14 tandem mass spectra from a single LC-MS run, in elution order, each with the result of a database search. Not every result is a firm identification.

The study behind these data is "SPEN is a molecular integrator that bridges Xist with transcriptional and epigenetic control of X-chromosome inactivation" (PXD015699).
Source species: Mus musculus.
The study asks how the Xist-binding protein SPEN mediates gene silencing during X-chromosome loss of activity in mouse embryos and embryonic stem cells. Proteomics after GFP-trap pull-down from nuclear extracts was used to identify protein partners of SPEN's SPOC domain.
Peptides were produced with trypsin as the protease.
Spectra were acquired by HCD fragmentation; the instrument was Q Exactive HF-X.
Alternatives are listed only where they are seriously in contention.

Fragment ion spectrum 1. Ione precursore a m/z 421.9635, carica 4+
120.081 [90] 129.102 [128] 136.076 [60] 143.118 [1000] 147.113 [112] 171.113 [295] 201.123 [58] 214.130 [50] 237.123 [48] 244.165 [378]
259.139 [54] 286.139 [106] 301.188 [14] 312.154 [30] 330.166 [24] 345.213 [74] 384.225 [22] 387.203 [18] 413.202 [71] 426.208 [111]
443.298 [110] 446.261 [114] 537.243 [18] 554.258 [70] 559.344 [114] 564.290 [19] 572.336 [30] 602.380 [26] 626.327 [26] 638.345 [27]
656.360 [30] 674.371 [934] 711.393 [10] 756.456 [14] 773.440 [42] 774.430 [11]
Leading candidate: RGPDQMEDALEPAKK
Estimated confidence: highly likely, 90%
Chemical formula: C70H117N21O25S; Calculated mass: 1683.8250 Da; Backbone bonds with an ion: 7 of 14; Observed mass: 1683.825 Da; Order not fixed by the main ion series: R1-G2, P3-D4, M6-D8, A9-L10, P12-K14
Interpreted peaks: 129.102 is y1-H2O, 147.113 is y1, 426.208 is b4, 443.298 is y4, 554.258 is b5, 214.130 is b2, 572.336 is y5, 537.243 is b5-NH3, 756.456 is y7

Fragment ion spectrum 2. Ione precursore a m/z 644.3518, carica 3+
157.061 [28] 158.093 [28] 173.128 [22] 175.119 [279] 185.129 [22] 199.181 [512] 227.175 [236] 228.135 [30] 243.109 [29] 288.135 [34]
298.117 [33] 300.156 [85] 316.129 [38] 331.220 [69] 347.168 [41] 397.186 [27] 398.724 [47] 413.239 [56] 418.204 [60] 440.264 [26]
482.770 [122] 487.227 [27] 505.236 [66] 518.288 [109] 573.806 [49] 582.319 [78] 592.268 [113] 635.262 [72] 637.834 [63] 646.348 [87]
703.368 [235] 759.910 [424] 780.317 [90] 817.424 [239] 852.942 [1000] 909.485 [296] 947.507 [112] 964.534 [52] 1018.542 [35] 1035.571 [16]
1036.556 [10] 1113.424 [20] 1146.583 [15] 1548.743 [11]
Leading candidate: ILADLNQQAPAPAPAERR
Estimated confidence: almost certain, 99%
Chemical formula: C83H139N27O26; Calculated mass: 1930.0385 Da; Backbone bonds with an ion: 12 of 17; Observed mass: 1930.034 Da; Order not fixed by the main ion series: P10-A11, P12-E16
Interpreted peaks: 852.942 is y16 2+, 199.181 is a2, 759.910 is y14 2+, 909.485 is y17 2+, 175.119 is y1, 817.424 is y15 2+, 227.175 is b2, 703.368 is y13 2+, 482.770 is y9 2+, 947.507 is y9-NH3, 518.288 is y10 2+, 646.348 is y12 2+, 300.156 is int. LAD, 582.319 is y11 2+, 331.220 is y2, 637.834 is y12-NH3 2+, 413.239 is b4, 964.534 is y9, 573.806 is y11-NH3 2+, 398.724 is y7 2+, 1018.542 is y10-NH3, 228.135 is int. LN, 243.109 is int. NQ, 158.093 is y1-NH3, 185.129 is int. LA, 1035.571 is y10

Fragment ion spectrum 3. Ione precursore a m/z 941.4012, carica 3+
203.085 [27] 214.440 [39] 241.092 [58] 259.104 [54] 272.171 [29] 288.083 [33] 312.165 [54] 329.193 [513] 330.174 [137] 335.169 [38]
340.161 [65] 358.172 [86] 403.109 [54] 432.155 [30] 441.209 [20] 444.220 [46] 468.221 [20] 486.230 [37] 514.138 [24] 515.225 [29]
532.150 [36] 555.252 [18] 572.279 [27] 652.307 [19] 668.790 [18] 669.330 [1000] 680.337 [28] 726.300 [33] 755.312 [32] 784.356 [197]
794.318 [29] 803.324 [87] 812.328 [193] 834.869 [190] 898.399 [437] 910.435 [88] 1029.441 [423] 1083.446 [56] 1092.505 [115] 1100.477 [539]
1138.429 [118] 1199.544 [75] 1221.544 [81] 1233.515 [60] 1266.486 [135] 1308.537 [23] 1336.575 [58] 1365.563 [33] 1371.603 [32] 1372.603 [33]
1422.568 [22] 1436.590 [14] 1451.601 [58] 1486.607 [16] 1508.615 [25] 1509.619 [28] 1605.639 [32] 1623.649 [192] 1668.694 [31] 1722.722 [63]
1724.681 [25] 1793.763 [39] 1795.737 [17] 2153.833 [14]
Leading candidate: GGSGVQSSRFEEDDGDVAMNDPQDGPR
Estimated confidence: almost certain, 99%
Chemical formula: C112H172N36O48S; Calculated mass: 2821.1845 Da; Backbone bonds with an ion: 18 of 26; Observed mass: 2821.182 Da; Order not fixed by the main ion series: G1-G4, S7-E11, P26-R27
Interpreted peaks: 669.330 is y6, 1100.477 is y10, 329.193 is y3, 898.399 is y8, 1029.441 is y9, 784.356 is y7, 812.328 is b16 2+, 1623.649 is b16, 330.174 is a5, 1092.505 is b11, 803.324 is b16-H2O 2+, 358.172 is b5, 1221.544 is b12, 1199.544 is y11, 340.161 is b5-H2O, 1722.722 is b17, 241.092 is b4-H2O, 1451.601 is b14, 1336.575 is b13, 1083.446 is y10-NH3, 403.109 is int. DDGD, 312.165 is y3-NH3, 259.104 is b4, 444.220 is y4, 1793.763 is b18, 335.169 is y6 2+, 486.230 is b6, 1372.603 is y13 13C, 288.083 is int. DDG, 726.300 is b14 2+, 1605.639 is b16-H2O, 1371.603 is y13, 432.155 is int. AMND, 272.171 is y2, 515.225 is y9 2+, 1509.619 is b15 13C, 203.085 is int. AM, 572.279 is y5, 1508.615 is b15, 468.221 is b6-H2O, 652.307 is y6-NH3, 555.252 is b7-H2O, 668.790 is b13 2+, 1486.607 is y14

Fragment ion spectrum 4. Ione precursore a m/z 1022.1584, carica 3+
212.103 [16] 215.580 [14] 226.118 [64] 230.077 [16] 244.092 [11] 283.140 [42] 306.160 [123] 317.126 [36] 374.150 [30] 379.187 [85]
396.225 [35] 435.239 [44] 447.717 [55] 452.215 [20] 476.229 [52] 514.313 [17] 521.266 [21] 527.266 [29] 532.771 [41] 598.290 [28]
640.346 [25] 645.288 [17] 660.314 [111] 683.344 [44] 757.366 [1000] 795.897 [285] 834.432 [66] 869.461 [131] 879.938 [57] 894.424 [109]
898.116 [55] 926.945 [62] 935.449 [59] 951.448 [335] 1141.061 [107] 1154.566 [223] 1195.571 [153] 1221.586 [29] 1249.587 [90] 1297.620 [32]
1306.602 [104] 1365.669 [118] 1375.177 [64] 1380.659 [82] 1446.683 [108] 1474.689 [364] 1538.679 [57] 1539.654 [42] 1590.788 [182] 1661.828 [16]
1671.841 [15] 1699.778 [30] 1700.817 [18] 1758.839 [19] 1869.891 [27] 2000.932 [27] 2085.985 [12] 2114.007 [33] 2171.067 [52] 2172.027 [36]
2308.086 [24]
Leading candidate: GMQGPPGPRENQGPAPQGLMIGHPPQEMR
Estimated confidence: almost certain, 99%
Chemical formula: C129H206N42O39S3; Calculated mass: 3063.4589 Da; Backbone bonds with an ion: 15 of 28; Observed mass: 3063.453 Da; Order not fixed by the main ion series: G1-Q3, P6-Q12, P16-Q17, G18-L19, P25-E27, M28-R29
Interpreted peaks: 757.366 is y6, 1474.689 is b15, 951.448 is y8, 795.897 is y14 2+, 1154.566 is b23 2+, 1590.788 is y14, 1195.571 is y10, 306.160 is y2, 1365.669 is y12, 660.314 is y5, 894.424 is y7, 1446.683 is a15, 1306.602 is b13, 1249.587 is b12, 379.187 is y6 2+, 226.118 is int. PQ, 926.945 is b19-NH3 2+, 935.449 is b19 2+, 879.938 is y16 2+, 447.717 is y7 2+, 476.229 is y8 2+, 2171.067 is b22, 683.344 is y12 2+, 283.140 is int. QGP, 532.771 is y9 2+, 317.126 is b3, 396.225 is int. PQGL, 2114.007 is b21, 1297.620 is y24 2+, 1699.778 is b17, 374.150 is b4, 527.266 is int. PQGLM, 1221.586 is a12, 598.290 is y10 2+, 2000.932 is b20, 1869.891 is b19, 640.346 is int. PQGLMI, 2308.086 is b23, 452.215 is int. PPQE, 645.288 is b13-NH3 2+, 1661.828 is y15, 244.092 is int. EN

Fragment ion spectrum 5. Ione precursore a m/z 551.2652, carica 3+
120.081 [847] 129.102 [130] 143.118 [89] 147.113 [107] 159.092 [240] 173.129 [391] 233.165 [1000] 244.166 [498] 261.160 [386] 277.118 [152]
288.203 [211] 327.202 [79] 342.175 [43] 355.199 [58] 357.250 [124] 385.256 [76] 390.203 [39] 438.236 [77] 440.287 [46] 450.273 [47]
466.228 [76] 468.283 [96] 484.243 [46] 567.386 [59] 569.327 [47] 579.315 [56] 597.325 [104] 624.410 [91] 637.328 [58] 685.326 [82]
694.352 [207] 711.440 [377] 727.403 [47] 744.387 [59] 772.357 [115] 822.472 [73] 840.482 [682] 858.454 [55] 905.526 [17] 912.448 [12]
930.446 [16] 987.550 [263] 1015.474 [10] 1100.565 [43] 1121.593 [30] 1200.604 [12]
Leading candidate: GLERNDSWGSFDLR
Estimated confidence: highly likely, 90%
Chemical formula: C71H106N22O24; Calculated mass: 1650.7750 Da; Backbone bonds with an ion: 5 of 13; Observed mass: 1650.774 Da; Order not fixed by the main ion series: G1-D6, S10-D12, L13-R14
Interpreted peaks: 120.081 is immonium F, 159.092 is immonium W, 288.203 is y2, 694.352 is y6, 772.357 is b7, 143.118 is a2, 685.326 is b6, 637.328 is y5
Another precursor seems to contribute: IFESGPILPK, 2+, precursor 550.82. Ions: 147.113 is y1, 244.166 is y2, 261.160 is b2, 357.250 is y3, 390.203 is b3, 567.386 is y5, 624.410 is y6, 711.440 is y7, 744.387 is b7, 840.482 is y8, 987.550 is y9

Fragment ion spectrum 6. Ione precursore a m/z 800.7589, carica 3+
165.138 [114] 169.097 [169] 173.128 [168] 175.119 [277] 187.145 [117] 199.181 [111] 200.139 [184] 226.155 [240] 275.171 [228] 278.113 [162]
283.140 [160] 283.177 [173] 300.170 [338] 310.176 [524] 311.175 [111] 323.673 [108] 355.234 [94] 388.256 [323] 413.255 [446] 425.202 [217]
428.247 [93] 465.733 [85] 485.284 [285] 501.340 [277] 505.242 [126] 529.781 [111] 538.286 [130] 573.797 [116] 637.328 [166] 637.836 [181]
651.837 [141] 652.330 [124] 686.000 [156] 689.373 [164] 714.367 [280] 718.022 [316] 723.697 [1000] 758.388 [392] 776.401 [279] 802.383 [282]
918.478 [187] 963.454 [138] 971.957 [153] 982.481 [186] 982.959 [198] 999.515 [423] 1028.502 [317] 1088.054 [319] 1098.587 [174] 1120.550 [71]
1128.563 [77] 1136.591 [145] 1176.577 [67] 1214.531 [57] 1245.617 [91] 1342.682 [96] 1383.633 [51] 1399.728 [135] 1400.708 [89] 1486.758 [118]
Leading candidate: KPPAHVFHSGPFVYANILDYK
Estimated confidence: almost certain, 99%
Chemical formula: C116H166N28O28; Calculated mass: 2399.2426 Da; Backbone bonds with an ion: 10 of 20; Observed mass: 2399.255 Da; Order not fixed by the main ion series: P3-H8, P11-F12, Y14-I17, Y20-K21
Interpreted peaks: 310.176 is y2, 999.515 is y8, 1088.054 is y19 2+, 226.155 is b2, 425.202 is y3, 982.481 is y8-NH3, 1098.587 is y9, 1136.591 is y20 2+, 651.837 is b12 2+, 1399.728 is y12, 538.286 is y4, 1486.758 is y13, 529.781 is b10 2+

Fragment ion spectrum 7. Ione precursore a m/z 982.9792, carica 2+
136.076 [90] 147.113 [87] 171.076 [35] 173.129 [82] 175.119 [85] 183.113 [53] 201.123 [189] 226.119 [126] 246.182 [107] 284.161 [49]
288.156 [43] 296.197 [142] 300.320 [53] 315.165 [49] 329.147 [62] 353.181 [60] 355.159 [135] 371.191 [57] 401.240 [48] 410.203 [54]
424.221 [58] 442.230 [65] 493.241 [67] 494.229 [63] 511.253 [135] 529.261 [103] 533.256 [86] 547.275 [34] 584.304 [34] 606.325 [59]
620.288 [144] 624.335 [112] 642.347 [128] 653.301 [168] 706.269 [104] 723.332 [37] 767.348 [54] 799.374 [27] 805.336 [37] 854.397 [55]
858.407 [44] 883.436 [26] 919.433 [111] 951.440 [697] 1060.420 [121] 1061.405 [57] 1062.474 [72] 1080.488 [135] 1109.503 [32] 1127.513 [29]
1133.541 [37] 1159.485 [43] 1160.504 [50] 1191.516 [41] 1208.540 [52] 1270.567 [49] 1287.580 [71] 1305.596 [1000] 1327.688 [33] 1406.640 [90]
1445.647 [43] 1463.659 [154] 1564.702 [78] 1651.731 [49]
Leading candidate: LSLSTGTPQEPSFSGDDVK
Estimated confidence: almost certain, 99%
Chemical formula: C84H133N21O33; Calculated mass: 1963.9375 Da; Backbone bonds with an ion: 15 of 18; Observed mass: 1963.944 Da; Order not fixed by the main ion series: L1-S2, G15-D17
Interpreted peaks: 1305.596 is y12, 951.440 is y9, 201.123 is b2, 653.301 is y12 2+, 1463.659 is y14, 620.288 is y6, 296.197 is b3-H2O, 1080.488 is y10, 355.159 is int. PQE, 642.347 is b7-H2O, 226.119 is int. PQ, 246.182 is y2, 1406.640 is y13, 147.113 is y1, 533.256 is y5, 173.129 is a2, 1564.702 is y15, 1062.474 is y10-H2O, 1287.580 is y12-H2O, 854.397 is y8, 767.348 is y7, 183.113 is b2-H2O, 1208.540 is y11, 1651.731 is y16, 401.240 is b4, 288.156 is int. SLS, 1445.647 is y14-H2O, 1191.516 is y11-NH3, 723.332 is y14-H2O 2+

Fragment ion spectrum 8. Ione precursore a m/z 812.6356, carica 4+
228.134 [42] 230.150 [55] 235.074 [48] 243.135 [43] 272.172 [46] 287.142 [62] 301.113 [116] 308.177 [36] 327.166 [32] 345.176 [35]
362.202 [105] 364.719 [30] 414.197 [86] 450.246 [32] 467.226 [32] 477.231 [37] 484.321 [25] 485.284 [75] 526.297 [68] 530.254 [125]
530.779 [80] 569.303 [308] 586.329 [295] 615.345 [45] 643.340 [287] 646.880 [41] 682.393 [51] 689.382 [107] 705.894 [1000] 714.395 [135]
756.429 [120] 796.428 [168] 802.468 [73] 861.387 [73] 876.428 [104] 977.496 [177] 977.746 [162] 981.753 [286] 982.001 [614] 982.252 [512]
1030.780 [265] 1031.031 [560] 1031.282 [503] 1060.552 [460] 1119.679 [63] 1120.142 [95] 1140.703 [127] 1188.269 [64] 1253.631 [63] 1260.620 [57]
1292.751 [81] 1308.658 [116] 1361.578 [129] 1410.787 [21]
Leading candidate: IESFNHSGPYNDPPGNTFNVPSQGLQFQR
Estimated confidence: about even, 60%
Observed mass: 3246.513 Da
Interpreted peaks: 1060.552 is y9, 1361.578 is b12, 530.779 is y9 2+, 1260.620 is y23 2+, 243.135 is b2, 477.231 is b4, 450.246 is y3

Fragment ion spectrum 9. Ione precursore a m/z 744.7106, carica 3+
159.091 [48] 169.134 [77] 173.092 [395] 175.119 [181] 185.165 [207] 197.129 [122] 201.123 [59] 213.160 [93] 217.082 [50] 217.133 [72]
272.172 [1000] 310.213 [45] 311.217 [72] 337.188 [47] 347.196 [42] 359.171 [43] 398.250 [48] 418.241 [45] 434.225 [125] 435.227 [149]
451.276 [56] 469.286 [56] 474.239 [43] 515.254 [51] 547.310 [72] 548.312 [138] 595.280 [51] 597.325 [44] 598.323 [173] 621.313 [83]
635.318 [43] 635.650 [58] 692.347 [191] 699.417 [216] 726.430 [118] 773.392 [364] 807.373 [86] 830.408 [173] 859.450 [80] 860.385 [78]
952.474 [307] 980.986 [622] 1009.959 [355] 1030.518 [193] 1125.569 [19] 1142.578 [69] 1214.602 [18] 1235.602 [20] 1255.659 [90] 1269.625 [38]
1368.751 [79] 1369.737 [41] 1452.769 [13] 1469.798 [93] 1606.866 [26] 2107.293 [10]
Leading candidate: TAVGPFNPGRIDVTDAFQNGR
Estimated confidence: almost certain, 99%
Chemical formula: C97H150N30O31; Calculated mass: 2231.1083 Da; Backbone bonds with an ion: 11 of 20; Observed mass: 2231.110 Da; Order not fixed by the main ion series: T1-A2, P5-F6, P8-R10, I11-T14, Q18-G20
Interpreted peaks: 980.986 is y18 2+, 173.092 is b2, 773.392 is y14 2+, 952.474 is y17 2+, 1030.518 is y19 2+, 692.347 is y6, 175.119 is y1, 830.408 is y15 2+, 807.373 is y7, 621.313 is y5, 474.239 is y4, 359.171 is int. PFN, 1235.602 is y11

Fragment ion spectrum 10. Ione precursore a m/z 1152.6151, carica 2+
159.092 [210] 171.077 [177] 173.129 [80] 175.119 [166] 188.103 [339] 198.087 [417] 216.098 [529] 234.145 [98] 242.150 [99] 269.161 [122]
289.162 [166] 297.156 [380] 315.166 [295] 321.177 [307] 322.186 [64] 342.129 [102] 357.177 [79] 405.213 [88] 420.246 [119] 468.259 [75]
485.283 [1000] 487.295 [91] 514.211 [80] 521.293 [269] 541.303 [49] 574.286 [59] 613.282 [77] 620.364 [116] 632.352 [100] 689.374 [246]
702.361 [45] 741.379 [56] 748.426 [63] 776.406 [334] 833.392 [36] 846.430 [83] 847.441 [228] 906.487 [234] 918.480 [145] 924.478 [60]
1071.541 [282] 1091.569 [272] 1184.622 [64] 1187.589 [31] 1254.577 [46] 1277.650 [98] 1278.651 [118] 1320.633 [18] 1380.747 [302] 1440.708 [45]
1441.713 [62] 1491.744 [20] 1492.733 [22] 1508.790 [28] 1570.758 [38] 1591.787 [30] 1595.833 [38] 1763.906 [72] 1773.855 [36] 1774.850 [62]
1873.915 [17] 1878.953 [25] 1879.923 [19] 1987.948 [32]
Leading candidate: ALLQDPASQPVLPQPQMAFPR
Estimated confidence: highly likely, 90%
Chemical formula: C104H166N28O29S; Calculated mass: 2303.2096 Da; Backbone bonds with an ion: 8 of 20; Observed mass: 2303.216 Da; Order not fixed by the main ion series: A1-Q4, P6-A7, S8-Q9, P10-V11, P13-Q14, P15-P20
Interpreted peaks: 1380.747 is y12, 1071.541 is y9, 175.119 is y1, 846.430 is y7, 1184.622 is y10, 924.478 is b9, 541.303 is b5, 1595.833 is y14, 1878.953 is y17

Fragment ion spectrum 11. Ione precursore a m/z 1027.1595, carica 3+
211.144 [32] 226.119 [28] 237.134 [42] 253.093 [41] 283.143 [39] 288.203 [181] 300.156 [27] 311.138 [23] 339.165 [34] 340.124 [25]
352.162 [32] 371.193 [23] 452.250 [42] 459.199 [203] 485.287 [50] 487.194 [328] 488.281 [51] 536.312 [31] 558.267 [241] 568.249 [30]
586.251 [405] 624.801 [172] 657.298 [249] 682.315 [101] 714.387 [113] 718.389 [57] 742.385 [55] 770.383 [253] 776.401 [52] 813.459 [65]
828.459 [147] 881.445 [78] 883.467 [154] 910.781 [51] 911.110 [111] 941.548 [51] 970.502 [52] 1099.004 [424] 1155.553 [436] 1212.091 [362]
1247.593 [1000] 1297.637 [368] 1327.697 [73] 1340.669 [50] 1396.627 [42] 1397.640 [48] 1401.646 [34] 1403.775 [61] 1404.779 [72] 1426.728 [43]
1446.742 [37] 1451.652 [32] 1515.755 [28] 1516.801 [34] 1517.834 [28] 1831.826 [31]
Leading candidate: FSDHVALLSVFQAWDDARMSGEEAEIR
Estimated confidence: highly likely, 90%
Chemical formula: C135H203N37O44S; Calculated mass: 3078.4505 Da; Backbone bonds with an ion: 11 of 26; Observed mass: 3078.457 Da; Order not fixed by the main ion series: F1-D3, V10-D15, A17-E23, A24-E25, I26-R27
Interpreted peaks: 1247.593 is y22 2+, 1155.553 is y20 2+, 1099.004 is y19 2+, 586.251 is b5, 1212.091 is y21 2+, 487.194 is b4, 770.383 is b7, 657.298 is b6, 558.267 is a5, 459.199 is a4, 288.203 is y2, 624.801 is y11 2+, 883.467 is b8, 911.110 is y24 3+ 13C, 682.315 is y12 2+, 742.385 is a7, 970.502 is b9, 910.781 is y24 3+, 488.281 is y4, 1396.627 is b25 2+, 237.134 is int. HV, 253.093 is int. DH, 352.162 is int. DHV, 568.249 is b5-H2O, 300.156 is y5-H2O 2+, 340.124 is int. SDH

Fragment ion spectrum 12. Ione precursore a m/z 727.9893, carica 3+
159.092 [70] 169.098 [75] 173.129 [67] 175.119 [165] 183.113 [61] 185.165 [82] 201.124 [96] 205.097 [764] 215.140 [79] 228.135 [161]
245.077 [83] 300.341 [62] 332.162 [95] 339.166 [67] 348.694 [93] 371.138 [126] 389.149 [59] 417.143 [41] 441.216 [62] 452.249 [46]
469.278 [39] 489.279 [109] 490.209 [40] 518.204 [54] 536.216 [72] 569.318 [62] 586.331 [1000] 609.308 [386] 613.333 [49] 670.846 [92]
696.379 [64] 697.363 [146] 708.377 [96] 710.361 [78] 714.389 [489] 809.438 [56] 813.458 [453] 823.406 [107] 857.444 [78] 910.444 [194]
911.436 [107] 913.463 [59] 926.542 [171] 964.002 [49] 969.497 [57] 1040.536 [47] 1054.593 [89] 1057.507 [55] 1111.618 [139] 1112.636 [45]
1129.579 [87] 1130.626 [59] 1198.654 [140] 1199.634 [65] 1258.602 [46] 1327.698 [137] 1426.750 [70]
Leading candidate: EMQFITMDEFSDVPAYMK
Estimated confidence: highly likely, 90%
Chemical formula: C97H144N20O31S3; Calculated mass: 2180.9469 Da; Backbone bonds with an ion: 8 of 17; Observed mass: 2180.946 Da; Order not fixed by the main ion series: E1-Q3, I5-E9, P14-A15, Y16-K18
Interpreted peaks: 609.308 is y5, 910.444 is y8, 371.138 is b3-H2O, 823.406 is y7, 708.377 is y6, 536.216 is b4, 441.216 is y3, 389.149 is b3, 1057.507 is y9, 518.204 is b4-H2O

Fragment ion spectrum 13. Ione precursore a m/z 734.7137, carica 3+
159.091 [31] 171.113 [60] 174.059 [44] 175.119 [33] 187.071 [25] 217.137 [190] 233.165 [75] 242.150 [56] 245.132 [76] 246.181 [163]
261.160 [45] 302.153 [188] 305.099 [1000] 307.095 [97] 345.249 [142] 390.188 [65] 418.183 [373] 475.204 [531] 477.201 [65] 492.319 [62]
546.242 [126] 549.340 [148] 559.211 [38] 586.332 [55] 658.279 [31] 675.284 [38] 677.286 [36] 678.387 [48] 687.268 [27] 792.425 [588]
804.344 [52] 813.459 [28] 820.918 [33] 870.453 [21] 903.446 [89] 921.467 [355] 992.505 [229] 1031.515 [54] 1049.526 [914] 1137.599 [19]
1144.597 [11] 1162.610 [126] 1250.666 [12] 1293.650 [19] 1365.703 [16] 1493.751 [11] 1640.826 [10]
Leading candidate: FLAMVFQDLLTNKDDYLR
Estimated confidence: highly likely, 90%
Chemical formula: C101H156N24O29S; Calculated mass: 2201.1191 Da; Backbone bonds with an ion: 8 of 17; Observed mass: 2201.119 Da; Order not fixed by the main ion series: F1-L2, A3-M4, L10-L17
Interpreted peaks: 233.165 is a2, 261.160 is b2, 175.119 is y1, 820.918 is y13 2+, 870.453 is y14 2+, 1137.599 is y9, 1365.703 is y11, 1250.666 is y10, 1493.751 is y12, 1640.826 is y13

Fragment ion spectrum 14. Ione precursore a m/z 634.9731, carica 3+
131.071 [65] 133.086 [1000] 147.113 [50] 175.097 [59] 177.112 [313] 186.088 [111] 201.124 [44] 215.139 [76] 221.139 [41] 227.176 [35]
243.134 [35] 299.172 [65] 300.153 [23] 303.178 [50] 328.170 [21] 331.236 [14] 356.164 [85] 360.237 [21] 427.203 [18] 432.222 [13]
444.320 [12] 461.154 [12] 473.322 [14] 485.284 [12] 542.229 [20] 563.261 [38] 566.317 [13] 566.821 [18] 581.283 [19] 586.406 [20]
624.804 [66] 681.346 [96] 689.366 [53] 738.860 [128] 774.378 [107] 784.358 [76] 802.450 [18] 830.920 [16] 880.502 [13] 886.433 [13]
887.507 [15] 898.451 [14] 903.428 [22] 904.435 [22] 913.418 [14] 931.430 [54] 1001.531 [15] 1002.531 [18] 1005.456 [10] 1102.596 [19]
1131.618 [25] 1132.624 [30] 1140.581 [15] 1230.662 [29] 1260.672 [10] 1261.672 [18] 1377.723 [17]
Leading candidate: (pyro)-QMLADISRLEAEMEQR
Estimated confidence: almost certain, 99%
Chemical formula: C78H131N23O28S2; Calculated mass: 1901.8975 Da; Backbone bonds with an ion: 11 of 15; Observed mass: 1901.897 Da; Order not fixed by the main ion series: Q1-M2, L9-E10, A11-E12, Q15-R16
Interpreted peaks: 738.860 is y12 2+, 774.378 is y13 2+, 681.346 is y11 2+, 356.164 is b3, 624.804 is y10 2+, 303.178 is y2, 563.261 is y4, 328.170 is a3, 542.229 is b5, 581.283 is y9 2+, 427.203 is b4, 830.920 is y14 2+, 1140.581 is b10, 898.451 is b8, 432.222 is y3